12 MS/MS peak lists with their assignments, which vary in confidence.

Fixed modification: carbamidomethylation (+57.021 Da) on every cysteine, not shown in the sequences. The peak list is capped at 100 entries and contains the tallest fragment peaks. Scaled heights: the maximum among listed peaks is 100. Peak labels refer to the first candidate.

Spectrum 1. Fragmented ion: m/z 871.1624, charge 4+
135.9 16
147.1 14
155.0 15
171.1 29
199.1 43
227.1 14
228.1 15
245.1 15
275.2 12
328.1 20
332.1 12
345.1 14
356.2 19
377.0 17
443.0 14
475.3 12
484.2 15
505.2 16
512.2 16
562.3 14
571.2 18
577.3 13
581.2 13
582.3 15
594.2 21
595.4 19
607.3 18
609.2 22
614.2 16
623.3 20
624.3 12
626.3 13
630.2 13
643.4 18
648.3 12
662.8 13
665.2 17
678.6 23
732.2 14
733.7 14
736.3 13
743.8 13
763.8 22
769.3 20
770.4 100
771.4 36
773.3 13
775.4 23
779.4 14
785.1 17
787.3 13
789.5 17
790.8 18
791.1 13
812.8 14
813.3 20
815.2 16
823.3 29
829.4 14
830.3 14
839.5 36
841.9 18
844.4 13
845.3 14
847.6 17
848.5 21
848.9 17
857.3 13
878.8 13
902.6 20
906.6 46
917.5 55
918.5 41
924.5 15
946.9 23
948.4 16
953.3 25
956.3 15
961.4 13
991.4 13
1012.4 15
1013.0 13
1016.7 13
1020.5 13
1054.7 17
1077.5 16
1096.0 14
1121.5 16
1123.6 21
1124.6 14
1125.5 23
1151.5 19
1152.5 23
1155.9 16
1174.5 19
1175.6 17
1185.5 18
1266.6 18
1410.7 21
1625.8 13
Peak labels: y1 +K = 147.1 | y2 +K = 275.2 | y4 +DD = 505.2 | y6 +LN = 732.2 | y7 +D = 847.6 | y9 +YL = 1123.6 | y17(2+) = 946.9 | y25(2+) = 1410.7 | b3 +FND = 377.0 | b7 = 775.4 | y7-18 = 829.4 | b2-17 = 245.1 | b6-18 = 643.4 | imm(Y) = 135.9 | y9+i = 1124.6
Putative peptide: FNDINGNNVMDPEEPGLPGFTVYLDLNDDKK isolated at M+1 [less likely]; else FNDINGNNVMDPEEPGLPGFTVYLDLN(+0.98)DDKK [less likely]
The extra dalton could be deamidation or an isotope peak.

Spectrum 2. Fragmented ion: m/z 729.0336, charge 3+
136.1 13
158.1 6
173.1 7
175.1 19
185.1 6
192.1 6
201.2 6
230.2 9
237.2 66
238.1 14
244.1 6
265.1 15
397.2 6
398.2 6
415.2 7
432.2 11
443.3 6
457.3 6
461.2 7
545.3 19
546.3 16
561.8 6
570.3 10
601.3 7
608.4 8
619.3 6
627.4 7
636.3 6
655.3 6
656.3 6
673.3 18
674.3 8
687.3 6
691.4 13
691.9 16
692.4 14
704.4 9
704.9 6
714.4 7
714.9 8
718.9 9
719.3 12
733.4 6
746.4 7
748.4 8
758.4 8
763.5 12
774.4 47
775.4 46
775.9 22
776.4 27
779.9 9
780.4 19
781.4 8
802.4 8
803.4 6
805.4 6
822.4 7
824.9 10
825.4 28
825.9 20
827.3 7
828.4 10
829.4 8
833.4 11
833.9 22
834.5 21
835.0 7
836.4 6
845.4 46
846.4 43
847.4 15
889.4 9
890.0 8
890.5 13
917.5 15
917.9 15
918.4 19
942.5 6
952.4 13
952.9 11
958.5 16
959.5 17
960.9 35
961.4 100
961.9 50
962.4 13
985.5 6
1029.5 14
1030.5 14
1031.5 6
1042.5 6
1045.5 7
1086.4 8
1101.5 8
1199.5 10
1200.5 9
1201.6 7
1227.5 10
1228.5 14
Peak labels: y1 +R = 175.1 | y3 +QE = 432.2 | y4 +L = 545.3 | y5 +Q = 673.3 | y6 +T = 774.4 | y7 +A = 845.4 | y8 +L = 958.5 | y9 +A = 1029.5 | y13(2+) = 719.3 | y14(2+) +I = 775.9 | y15(2+) +V = 825.4 | y16(2+) +Q = 889.4 | y17(2+) +G = 917.5 | y18(2+) +S = 961.4 | y19(2+) +Y = 1042.5 | b2 +TY = 265.1 | b6 = 636.3 | b12 = 1227.5 | y1-17 = 158.1 | y3-17 = 415.2 | y5-18 = 655.3 | y7-18 = 827.3 | y7-17 = 828.4 | b6-17 = 619.3 | a2 = 237.2 | imm(Y) = 136.1 | y5+i = 674.3
Putative peptide: TYSGQVIENAAALATQLQER plus a sodium ion in place of a proton (+21.982 Da), site not determined [highly likely]

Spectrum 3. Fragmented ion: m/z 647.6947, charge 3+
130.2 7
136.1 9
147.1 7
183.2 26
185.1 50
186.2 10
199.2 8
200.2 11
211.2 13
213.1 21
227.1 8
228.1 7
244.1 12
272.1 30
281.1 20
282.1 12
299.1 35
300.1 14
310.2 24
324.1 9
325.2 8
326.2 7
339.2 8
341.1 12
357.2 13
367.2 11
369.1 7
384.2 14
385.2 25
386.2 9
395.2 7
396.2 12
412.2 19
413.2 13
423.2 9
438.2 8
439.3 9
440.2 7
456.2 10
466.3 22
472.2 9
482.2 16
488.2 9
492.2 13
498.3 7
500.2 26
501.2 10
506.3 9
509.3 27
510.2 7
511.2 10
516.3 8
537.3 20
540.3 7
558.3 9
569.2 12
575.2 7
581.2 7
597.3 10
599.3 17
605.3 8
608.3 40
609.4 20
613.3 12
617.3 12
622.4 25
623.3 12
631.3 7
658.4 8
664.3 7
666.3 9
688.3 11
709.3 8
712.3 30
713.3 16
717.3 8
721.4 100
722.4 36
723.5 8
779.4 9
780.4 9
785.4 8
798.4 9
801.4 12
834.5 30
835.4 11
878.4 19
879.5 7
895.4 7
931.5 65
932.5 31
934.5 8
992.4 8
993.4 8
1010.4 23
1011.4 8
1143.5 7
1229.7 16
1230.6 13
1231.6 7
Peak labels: y1 +K = 147.1 | y2 +Y = 310.2 | y3 +I = 423.2 | y4 +N = 537.3 | y5 +A = 608.3 | y6 +L = 721.4 | y7 +I = 834.5 | y8 +P = 931.5 | y11 +PSN = 1229.7 | y14(2+) +VLD = 779.4 | b2 +LV = 213.1 | b4 +N(+0.98)G = 385.2 | b6 +VL = 597.3 | b7 +D = 712.3 | b10 +PSN = 1010.4 | b10(2+) = 506.3 | b4-18 = 367.2 | b10-18 = 992.4 | b13-18(2+) = 658.4 | a2 = 185.1 | a5 = 456.2 | y8(2+) or b5-18 = 466.3 | imm(Y) = 136.1 | b4+i = 386.2 | y5+i = 609.4 | b7+i = 713.3 | y6+i = 722.4 | y7+i = 835.4 | y8+i = 932.5 | b10+i = 1011.4 | y11+i = 1230.6
Putative peptide: LVN(+0.98)GVLDPSNPILANIYK [highly likely]
Intensity explained: 47%
Bond coverage: 12 of 17
Order not shown by the fragments: L1-V2, N3-G4, V5-L6, P8-N10

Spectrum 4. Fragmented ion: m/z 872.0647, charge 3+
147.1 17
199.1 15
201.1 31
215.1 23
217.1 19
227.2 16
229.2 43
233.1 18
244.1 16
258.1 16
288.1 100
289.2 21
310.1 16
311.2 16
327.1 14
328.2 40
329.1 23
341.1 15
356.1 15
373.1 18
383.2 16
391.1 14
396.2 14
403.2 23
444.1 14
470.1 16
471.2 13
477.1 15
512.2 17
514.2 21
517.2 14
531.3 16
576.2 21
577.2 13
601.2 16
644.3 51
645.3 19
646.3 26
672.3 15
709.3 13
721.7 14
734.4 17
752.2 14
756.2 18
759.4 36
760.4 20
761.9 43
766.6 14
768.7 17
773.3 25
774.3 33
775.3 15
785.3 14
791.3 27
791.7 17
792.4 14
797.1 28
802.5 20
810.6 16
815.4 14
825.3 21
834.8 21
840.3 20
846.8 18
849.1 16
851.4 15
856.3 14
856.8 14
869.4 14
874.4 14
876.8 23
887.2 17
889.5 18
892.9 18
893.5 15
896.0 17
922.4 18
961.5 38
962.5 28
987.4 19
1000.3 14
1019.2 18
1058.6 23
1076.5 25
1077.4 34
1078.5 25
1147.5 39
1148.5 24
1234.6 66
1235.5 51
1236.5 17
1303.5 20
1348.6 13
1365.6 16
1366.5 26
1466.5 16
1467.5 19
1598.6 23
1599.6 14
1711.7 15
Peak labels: y2 +LR = 288.1 | y3 +D = 403.2 | y4 +K = 531.3 | y5 +I = 644.3 | y6 +D = 759.4 | y7 +D = 874.4 | y8 +S = 961.5 | y9 +D = 1076.5 | y10 +A = 1147.5 | y11 +S = 1234.6 | y12 +M = 1365.6 | y13 +T = 1466.5 | b3 +M(+15.99)DQ = 391.1 | b5 +NA = 576.2 | b7 +NT = 791.3 | b13 = 1467.5 | y4-17 = 514.2 | y12-17 = 1348.6 | b3-18 = 373.1 | b7-18 = 773.3 | b7-17 = 774.3 | b9-17 = 1000.3 | a4 = 477.1 | y15(2+) or y7-18 = 856.3 | y5+i = 645.3 | y6+i = 760.4 | b7-17+i = 775.3 | y8+i = 962.5 | y11+i = 1235.5
Putative peptide: M(+15.99)DQNANTIIMTMSADSDDIKDLR [almost certain]
Intensity explained: 37%
Bond coverage: 15 of 22
Specificity: one end was not made by the enzyme
Order not shown by the fragments: M1-Q3, N4-A5, N6-T7, I8-M10, L22-R23

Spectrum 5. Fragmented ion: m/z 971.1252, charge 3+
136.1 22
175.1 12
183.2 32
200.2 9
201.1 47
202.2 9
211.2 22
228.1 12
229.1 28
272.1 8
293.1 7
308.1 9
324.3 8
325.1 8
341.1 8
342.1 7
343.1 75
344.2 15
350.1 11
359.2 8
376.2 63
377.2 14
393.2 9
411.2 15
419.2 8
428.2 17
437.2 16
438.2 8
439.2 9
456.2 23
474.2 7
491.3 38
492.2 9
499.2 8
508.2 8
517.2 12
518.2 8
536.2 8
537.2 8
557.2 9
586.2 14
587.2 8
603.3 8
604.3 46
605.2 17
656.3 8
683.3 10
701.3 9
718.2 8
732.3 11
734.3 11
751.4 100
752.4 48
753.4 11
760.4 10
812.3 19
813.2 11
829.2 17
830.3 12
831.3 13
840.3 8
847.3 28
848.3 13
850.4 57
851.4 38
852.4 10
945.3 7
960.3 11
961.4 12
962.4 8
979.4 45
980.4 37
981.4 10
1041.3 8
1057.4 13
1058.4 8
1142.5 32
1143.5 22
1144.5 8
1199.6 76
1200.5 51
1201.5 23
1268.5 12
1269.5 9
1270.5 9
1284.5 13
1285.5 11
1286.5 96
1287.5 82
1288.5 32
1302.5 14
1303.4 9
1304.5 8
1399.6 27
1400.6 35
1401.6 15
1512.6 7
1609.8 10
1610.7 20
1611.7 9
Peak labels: y1 +R = 175.1 | y3 +SN = 376.2 | y4 +D = 491.3 | y5 +L = 604.3 | y6 +F = 751.4 | y7 +V = 850.4 | y8 +E = 979.4 | y9 +Y = 1142.5 | y10 +G = 1199.6 | y11 +S = 1286.5 | y14 +PII = 1609.8 | b2 +DL = 229.1 | b3 +N = 343.1 | b4 +I = 456.2 | b12 = 1302.5 | y2-17 = 272.1 | y3-17 = 359.2 | y4-17 = 474.2 | y5-18 = 586.2 | y6-17 = 734.3 | b3-18 = 325.1 | b4-17 = 439.2 | b8-17 = 840.3 | b10-18 = 1041.3 | b12-18 = 1284.5 | a2 = 201.1 | a4 = 428.2 | a7 = 701.3 | y8-18 or y17-18(2+) = 961.4 | b23(2+) or y11-18 = 1268.5 | b13 or y12 = 1399.6 | imm(Y) = 136.1 | y3+i = 377.2 | y4+i = 492.2 | y5+i = 605.2 | y6+i = 752.4 | y7+i = 851.4 | y9+i = 1143.5 | y10+i = 1200.5 | y11+i = 1287.5 | b12+i = 1303.4
Putative peptide: DLNIN(+0.98)GTQDSNEPIISGYEVFLDSNR [more likely than not]; else DLNINGTQDSN(+0.98)EPIISGYEVFLDSNR [less likely]
These differ only in where the modification sits.

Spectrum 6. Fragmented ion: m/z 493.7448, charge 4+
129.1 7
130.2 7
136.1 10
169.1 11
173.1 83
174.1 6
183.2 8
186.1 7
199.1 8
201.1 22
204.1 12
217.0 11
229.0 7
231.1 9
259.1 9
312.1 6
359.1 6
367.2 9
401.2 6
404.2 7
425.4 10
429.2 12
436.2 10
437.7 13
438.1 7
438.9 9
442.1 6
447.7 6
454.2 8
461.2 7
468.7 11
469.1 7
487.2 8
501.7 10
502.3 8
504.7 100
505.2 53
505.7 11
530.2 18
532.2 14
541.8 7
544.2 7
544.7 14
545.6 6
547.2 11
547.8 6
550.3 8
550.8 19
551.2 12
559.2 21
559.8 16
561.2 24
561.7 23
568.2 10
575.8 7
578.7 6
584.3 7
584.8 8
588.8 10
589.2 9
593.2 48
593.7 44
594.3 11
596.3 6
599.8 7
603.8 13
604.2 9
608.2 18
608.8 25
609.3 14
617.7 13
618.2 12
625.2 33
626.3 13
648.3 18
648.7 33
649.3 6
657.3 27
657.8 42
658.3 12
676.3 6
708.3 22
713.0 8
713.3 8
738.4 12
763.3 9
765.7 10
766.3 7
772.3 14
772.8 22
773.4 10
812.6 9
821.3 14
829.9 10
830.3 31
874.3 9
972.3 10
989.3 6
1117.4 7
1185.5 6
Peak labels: y2 +GK = 204.1 | y3 +Y = 367.2 | y4 +S = 454.2 | y5 +N = 568.2 | y6 +G = 625.2 | y7 +I = 738.4 | y10 +D(+37.95)LL = 1117.4 | y10(2+) = 559.2 | y12(2+) +PV = 657.8 | y14(2+) +TE = 772.8 | y15(2+) +D = 830.3 | b2 +SL = 201.1 | b4 +LD = 429.2 | b5 +T = 530.2 | b9(2+) = 504.7 | b10(2+) +L = 561.2 | b11(2+) +L = 617.7 | y1-18 = 129.1 | y2-18 = 186.1 | y4-18 = 436.2 | y11-18(2+) = 599.8 | b2-18 = 183.2 | a2 = 173.1 | a4 = 401.2 | a5 = 502.3 | y5-18 or y10-18(2+) = 550.3 | y11(2+) or b11-18(2+) = 608.8 | imm(Y) = 136.1 | y6+i = 626.3
Putative peptide: SLLDTEPVDLLIGNSYGK + a calcium ion in place of two protons (+37.947 Da) (site open) [highly likely]

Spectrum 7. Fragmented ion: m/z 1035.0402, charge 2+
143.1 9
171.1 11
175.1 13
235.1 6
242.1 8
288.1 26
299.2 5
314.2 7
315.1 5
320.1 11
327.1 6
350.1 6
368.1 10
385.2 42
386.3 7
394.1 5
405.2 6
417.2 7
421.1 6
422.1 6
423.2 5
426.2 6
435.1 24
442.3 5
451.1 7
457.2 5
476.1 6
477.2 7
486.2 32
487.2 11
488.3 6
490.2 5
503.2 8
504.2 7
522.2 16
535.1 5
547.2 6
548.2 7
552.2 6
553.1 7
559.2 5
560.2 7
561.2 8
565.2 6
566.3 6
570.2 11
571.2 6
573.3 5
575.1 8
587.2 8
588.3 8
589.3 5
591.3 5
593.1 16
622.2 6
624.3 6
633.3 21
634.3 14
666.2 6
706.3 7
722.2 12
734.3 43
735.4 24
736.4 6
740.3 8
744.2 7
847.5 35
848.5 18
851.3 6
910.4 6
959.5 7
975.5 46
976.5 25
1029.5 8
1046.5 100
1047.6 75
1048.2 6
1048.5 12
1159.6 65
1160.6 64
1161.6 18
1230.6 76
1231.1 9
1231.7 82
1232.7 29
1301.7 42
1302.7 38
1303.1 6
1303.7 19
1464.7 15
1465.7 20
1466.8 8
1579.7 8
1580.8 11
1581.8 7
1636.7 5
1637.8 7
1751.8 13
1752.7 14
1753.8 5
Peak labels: y1 +R = 175.1 | y2 +I = 288.1 | y3 +P = 385.2 | y4 +T = 486.2 | y5 +F = 633.3 | y6 +T = 734.3 | y7 +L = 847.5 | y8 +Q = 975.5 | y9 +A = 1046.5 | y10 +L = 1159.6 | y11 +A = 1230.6 | y12 +A = 1301.7 | y13 +Y = 1464.7 | y14 +D = 1579.7 | y15 +G = 1636.7 | y16 +N(+0.98) = 1751.8 | b2 +GL = 171.1 | b5 +FN(+0.98)G = 490.2 | b9 = 910.4 | y3-17 = 368.1 | y9-17 = 1029.5 | b6-18 = 587.2 | a2 = 143.1 | a4 = 405.2 | a7 = 740.3 | y3+i = 386.3 | y4+i = 487.2 | y6+i = 735.4 | y7+i = 848.5 | y8+i = 976.5 | y9+i = 1047.6 | y12+i = 1302.7 | y16+i = 1752.7
Putative peptide: GLFN(+0.98)GDYAALAQLTFTPIR [highly likely]
Intensity explained: 56%
Bond coverage: 17 of 18
Order not shown by the fragments: G1-L2

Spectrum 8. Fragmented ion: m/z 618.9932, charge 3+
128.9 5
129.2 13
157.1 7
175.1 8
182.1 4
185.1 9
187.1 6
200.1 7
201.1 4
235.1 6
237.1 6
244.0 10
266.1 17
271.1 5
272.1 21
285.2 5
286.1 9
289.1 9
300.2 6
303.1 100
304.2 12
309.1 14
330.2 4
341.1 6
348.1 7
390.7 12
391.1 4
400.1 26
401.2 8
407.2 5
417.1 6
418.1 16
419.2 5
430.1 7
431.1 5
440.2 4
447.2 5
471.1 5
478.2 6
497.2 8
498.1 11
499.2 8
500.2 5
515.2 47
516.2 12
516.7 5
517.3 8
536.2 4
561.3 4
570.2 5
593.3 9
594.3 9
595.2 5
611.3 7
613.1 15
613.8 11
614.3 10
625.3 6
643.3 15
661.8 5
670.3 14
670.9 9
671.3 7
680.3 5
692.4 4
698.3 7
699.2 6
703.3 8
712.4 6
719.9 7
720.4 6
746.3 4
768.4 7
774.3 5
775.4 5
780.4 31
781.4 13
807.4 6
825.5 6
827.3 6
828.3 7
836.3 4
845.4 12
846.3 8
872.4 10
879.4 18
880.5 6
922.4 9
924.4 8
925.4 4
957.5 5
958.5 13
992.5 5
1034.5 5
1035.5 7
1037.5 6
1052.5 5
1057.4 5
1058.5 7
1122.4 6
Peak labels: y1 +R = 175.1 | y2 +Q = 303.1 | y3 +N(+0.98) = 418.1 | y4 +P = 515.2 | y5 +K = 643.3 | y6 +H = 780.4 | y6(2+) = 390.7 | y7 +V = 879.4 | y7(2+) = 440.2 | y8 +I = 992.5 | y10(2+) +SF = 613.8 | y11(2+) +L = 670.3 | b2 +QC = 289.1 | b3 +Q = 417.1 | y1-18 = 157.1 | y2-18 = 285.2 | y2-17 = 286.1 | y5-18 = 625.3 | b2-18 = 271.1 | b2-17 = 272.1 | b6-18 = 698.3 | b7-18 = 845.4 | b8-18 = 958.5 | b3-17 or y3-18 = 400.1 | y4-18 or y8(2+) = 497.2 | b4-18 or y4-17 = 498.1 | p-18(3+) = 613.1 | y3+i = 419.2 | y6+i = 781.4 | b7-18+i = 846.3 | y7+i = 880.5
Putative peptide: QCQVLSFIVHKPN(+0.98)QR [almost certain]
Intensity explained: 51%
Bond coverage: 12 of 14
Order not shown by the fragments: Q1-C2, S6-F7

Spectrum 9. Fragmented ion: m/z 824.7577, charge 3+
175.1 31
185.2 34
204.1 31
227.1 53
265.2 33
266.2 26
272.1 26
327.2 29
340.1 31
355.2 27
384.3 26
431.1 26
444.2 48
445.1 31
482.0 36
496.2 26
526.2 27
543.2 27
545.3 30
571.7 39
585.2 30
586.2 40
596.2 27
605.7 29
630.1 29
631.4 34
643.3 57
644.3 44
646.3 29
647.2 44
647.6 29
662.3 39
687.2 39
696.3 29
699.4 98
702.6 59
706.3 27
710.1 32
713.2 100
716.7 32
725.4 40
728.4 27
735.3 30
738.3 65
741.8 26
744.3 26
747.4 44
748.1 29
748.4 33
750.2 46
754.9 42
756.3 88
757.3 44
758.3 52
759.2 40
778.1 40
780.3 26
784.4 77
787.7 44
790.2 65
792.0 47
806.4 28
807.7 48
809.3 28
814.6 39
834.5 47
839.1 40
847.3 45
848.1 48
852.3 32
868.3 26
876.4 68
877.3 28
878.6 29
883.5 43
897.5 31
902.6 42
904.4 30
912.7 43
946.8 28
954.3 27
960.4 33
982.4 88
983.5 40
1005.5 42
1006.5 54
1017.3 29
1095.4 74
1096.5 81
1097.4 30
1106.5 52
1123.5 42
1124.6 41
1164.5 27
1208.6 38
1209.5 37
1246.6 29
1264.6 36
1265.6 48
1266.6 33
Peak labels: y1 +R = 175.1 | y4 +GIV = 444.2 | y5 +T = 545.3 | y6 +T = 646.3 | y7 +T = 747.4 | y8 +E = 876.4 | y9 +E = 1005.5 | y10 +T = 1106.5 | y12 +GT = 1264.6 | b2 +N(+0.98)R = 272.1 | b5 +QDQ = 643.3 | b6 +L = 756.3 | b8 +PE = 982.4 | b9 +L = 1095.4 | b10 +I = 1208.6 | b11 +G = 1265.6 | y12-18 = 1246.6 | b6+i = 757.3 | y8+i = 877.3 | b8+i = 983.5 | b11+i = 1266.6
Putative peptide: N(+0.98)RQDQLPELIGTTEETTTGIVR [highly likely]
Intensity explained: 24%
Bond coverage: 15 of 21
Order not shown by the fragments: N1-R2, Q3-Q5, P7-E8, G19-V21

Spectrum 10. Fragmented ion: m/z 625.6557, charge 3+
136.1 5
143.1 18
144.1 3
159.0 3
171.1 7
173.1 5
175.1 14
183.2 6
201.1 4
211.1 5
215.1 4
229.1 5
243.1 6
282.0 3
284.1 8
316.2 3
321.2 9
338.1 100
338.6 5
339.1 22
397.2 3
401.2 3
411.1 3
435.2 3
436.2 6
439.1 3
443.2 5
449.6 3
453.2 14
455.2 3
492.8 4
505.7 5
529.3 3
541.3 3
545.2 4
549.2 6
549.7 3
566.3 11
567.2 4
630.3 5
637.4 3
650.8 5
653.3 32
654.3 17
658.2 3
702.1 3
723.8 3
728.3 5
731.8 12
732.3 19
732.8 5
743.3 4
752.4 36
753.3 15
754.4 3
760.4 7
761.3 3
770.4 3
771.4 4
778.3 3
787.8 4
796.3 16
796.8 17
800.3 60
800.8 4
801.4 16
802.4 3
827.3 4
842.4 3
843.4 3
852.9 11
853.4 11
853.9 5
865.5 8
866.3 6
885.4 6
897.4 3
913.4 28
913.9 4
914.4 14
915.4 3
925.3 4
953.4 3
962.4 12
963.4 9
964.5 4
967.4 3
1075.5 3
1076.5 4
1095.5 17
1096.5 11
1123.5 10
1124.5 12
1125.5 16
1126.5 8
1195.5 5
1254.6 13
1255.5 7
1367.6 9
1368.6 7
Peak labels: y1 +R = 175.1 | y2 +Y = 338.1 | y3 +D = 453.2 | y4 +I = 566.3 | y5 +S = 653.3 | y6 +V = 752.4 | y7 +L = 865.5 | y8 +P = 962.4 | y9 +L = 1075.5 | y12(2+) +YSD(+21.98) = 732.3 | y13(2+) +E = 796.8 | y14(2+) +I = 852.9 | b2 +GI = 171.1 | b3 +I = 284.1 | b7 = 800.3 | b8 +L = 913.4 | b9(2+) +P = 505.7 | b10 +L = 1123.5 | y3-18 = 435.2 | y4-17 = 549.2 | a2 = 143.1 | imm(Y) = 136.1 | y4+i = 567.2 | y5+i = 654.3 | y6+i = 753.3 | y7+i = 866.3 | y8+i = 963.4
Putative peptide: GIIEYSDLPLVSIDYR with a sodium ion in place of a proton (+21.982 Da) (unlocalised) [highly likely]

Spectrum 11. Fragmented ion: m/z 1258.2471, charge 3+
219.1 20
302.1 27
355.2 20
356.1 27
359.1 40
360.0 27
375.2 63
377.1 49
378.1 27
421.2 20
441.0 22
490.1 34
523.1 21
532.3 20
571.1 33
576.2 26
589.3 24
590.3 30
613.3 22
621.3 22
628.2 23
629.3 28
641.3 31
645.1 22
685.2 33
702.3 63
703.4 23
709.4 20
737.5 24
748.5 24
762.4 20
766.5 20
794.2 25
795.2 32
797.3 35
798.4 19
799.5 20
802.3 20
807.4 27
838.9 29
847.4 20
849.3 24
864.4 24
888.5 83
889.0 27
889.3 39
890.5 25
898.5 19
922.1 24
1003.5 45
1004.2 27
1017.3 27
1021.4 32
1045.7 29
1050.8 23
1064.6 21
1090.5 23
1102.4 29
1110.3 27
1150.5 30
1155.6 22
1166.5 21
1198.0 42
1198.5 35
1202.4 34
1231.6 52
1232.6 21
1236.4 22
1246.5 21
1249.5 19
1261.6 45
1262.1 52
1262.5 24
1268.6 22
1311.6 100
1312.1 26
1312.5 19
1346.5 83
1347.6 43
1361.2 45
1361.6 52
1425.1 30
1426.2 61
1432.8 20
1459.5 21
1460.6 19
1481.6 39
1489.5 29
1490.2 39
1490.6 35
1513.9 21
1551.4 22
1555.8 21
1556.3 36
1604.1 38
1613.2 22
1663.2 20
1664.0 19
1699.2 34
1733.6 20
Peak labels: y3 +EAR = 375.2 | y4 +D = 490.1 | y5 +V = 589.3 | y6 +L = 702.3 | y8 +SV = 888.5 | y9 +D = 1003.5 | y11 +EV = 1231.6 | y12 +D = 1346.5 | y20(2+) = 1198.0 | y21(2+) +Q = 1262.1 | y22(2+) +V = 1311.6 | y23(2+) +V = 1361.2 | y24(2+) +E = 1426.2 | y25(2+) +E = 1490.2 | y27(2+) +NM = 1613.2 | y28(2+) +T = 1663.2 | y29(2+) +A = 1699.2 | b3 +DNM(+15.99) = 377.1 | b7 = 794.2 | b17(2+) = 1021.4 | b3-18 = 359.1 | b5-17 = 532.3 | y26(2+) or y14-17 = 1555.8 | y6+i = 703.4 | y11+i = 1232.6 | y12+i = 1347.6
Putative peptide: DNM(+15.99)ATNMEEVVQRPFN(+0.98)FCIIDEVDSVLVDEAR [about even]; else DNM(+15.99)ATNMEEVVQ(+0.98)RPFNFCIIDEVDSVLVDEAR [less likely]
These differ only in where the modification sits.

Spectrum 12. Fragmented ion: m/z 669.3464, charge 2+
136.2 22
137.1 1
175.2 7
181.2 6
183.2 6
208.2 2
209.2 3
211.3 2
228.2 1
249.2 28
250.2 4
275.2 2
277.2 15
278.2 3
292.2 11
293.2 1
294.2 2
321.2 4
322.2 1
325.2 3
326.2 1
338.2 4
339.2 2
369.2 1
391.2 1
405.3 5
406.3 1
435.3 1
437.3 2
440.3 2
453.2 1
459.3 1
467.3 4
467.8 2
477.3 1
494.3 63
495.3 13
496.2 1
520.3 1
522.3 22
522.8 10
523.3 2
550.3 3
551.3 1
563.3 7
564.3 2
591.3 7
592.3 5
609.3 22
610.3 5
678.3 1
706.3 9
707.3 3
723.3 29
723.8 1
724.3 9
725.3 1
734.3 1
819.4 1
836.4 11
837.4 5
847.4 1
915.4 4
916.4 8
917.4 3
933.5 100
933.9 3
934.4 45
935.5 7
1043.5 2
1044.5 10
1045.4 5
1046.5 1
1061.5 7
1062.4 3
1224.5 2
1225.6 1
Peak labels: y1 +R = 175.2 | y2 +Y = 338.2 | y3 +V = 437.3 | y4 +G = 494.3 | y5 +N(+0.98) = 609.3 | y6 +N = 723.3 | y7 +I = 836.4 | y8 +P = 933.5 | y8(2+) = 467.3 | y9 +Q = 1061.5 | b2 +IY = 277.2 | b3 +Q = 405.3 | y2-17 = 321.2 | y5-18 = 591.3 | y6-17 = 706.3 | y8-17 = 916.4 | y9-18 = 1043.5 | y9-17 = 1044.5 | a2 = 249.2 | imm(Y) = 136.2 | b3+i = 406.3 | y4+i = 495.3 | y5+i = 610.3 | y6-17+i = 707.3 | y7+i = 837.4 | y8-17+i = 917.4 | y9-17+i = 1045.4 | y9+i = 1062.4
Putative peptide: IYQPINN(+0.98)GVYR [almost certain]
Intensity explained: 67%
Bond coverage: 9 of 10
Order not shown by the fragments: I1-Y2

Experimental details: The sample originates from Trichodesmium erythraeum IMS101. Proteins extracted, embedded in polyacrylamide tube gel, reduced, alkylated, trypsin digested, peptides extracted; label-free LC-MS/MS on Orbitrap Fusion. Sample conditions: strain: IMS101. The peptides come from proteins digested with trypsin. The experiment used Orbitrap Fusion as its mass spectrometer. Fragment tolerance: 0.5 m/z.